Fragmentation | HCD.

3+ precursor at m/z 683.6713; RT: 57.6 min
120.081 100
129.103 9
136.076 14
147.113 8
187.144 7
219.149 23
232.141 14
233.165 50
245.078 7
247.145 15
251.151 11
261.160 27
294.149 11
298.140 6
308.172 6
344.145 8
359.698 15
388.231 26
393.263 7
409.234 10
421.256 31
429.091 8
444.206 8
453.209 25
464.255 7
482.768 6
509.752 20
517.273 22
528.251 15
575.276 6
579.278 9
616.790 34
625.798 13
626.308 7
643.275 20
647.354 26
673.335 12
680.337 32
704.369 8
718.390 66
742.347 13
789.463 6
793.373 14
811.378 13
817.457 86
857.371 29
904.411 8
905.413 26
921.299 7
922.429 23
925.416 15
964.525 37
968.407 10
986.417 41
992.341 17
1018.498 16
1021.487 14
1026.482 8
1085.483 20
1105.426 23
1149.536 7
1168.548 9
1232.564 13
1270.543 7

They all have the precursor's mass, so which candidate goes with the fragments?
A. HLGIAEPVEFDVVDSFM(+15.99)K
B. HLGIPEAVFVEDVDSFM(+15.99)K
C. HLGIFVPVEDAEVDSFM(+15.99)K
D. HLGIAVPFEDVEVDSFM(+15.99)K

B = HLGIPEAVFVEDVDSFM(+15.99)K. The counts of b and y ions that match are 14 for A, 19 for B, 8 for C and 11 for D.

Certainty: firm
Peak identities: imm(F) 120.081 | y1-H2O 129.103 | y1 147.113 | int. VF-CO 219.149 | int. ED 245.078 | int. VF 247.145 | b2 251.151 | y2 294.149 | int. PEA 298.140 | b3 308.172 | int. VED 344.145 | b7²⁺ 359.698 | a4 393.263 | b8²⁺ 409.234 | b4 421.256 | y4-CH4SO 464.255 | b9²⁺ 482.768 | y4 528.251 | y5-CH4SO 579.278 | y5 643.275 | b6 647.354 | b7 718.390 | y6 742.347 | a8 789.463 | y7-CH4SO 793.373 | b8 817.457 | y7 857.371 | b9 964.525 | y8-H2O 968.407 | y8 986.417 | y9-CH4SO 1021.487 | y9 1085.483 | y10-CH4SO 1168.548 | y10 1232.564